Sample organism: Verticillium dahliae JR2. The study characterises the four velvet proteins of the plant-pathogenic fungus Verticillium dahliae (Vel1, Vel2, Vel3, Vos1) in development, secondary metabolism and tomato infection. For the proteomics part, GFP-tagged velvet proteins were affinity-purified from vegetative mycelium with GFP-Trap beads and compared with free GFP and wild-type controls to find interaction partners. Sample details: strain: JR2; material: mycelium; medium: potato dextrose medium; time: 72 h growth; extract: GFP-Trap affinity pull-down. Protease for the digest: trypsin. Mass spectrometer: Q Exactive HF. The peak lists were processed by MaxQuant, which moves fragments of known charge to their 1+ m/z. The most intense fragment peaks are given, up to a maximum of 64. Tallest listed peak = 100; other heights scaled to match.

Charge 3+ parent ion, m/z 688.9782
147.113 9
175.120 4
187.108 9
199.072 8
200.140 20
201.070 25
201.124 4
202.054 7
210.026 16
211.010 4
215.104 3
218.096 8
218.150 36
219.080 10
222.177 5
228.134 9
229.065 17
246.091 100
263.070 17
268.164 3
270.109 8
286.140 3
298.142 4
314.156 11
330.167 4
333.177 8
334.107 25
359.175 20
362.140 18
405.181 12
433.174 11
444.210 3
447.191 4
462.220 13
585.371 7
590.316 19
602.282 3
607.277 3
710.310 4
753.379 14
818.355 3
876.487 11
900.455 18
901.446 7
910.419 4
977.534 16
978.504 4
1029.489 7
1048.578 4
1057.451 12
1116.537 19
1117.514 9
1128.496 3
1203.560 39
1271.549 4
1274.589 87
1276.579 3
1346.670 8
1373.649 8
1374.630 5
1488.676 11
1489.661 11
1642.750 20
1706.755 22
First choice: MNIAM(+15.99)DVASSEFYKEDAK
Certainty: 0.99
PTMs: oxidation on M5; Precursor error: -2.5 ppm; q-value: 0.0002; Protein match: Enolase (BJF96_g7533, A0A2J8FR21); Stretches of unproven order: M1-N2
Interpreted peaks:
- 147.113: y_1
- 218.150: y_2
- 333.177: y_3
- 462.220: y_4
- 590.316: y_5
- 753.379: y_6
- 900.455: y_7
- 1029.489: y_8
- 1116.537: y_9
- 1203.560: y_10
- 602.282: y_10++
- 1274.589: y_11
- 1373.649: y_12
- 1488.676: y_13
- 818.355: y_14++
- 1706.755: y_15
- 910.419: y_16++
- 246.091: b_2
- 359.175: b_3
- 200.140: y_2-H2O
- 201.124: y_2-NH3
- 444.210: y_4-H2O
- 229.065: b_2-NH3
- 218.096: a_2
- 187.108: internal DV-CO
- 215.104: internal DV
- 219.080: internal AM(+15.99)
- 228.134: internal NI
- 263.070: internal M(+15.99)D
- 286.140: internal DVA
- 334.107: internal AM(+15.99)D
- 362.140: internal M(+15.99)DV
- 433.174: internal AM(+15.99)DV
- 447.191: internal IAM(+15.99)D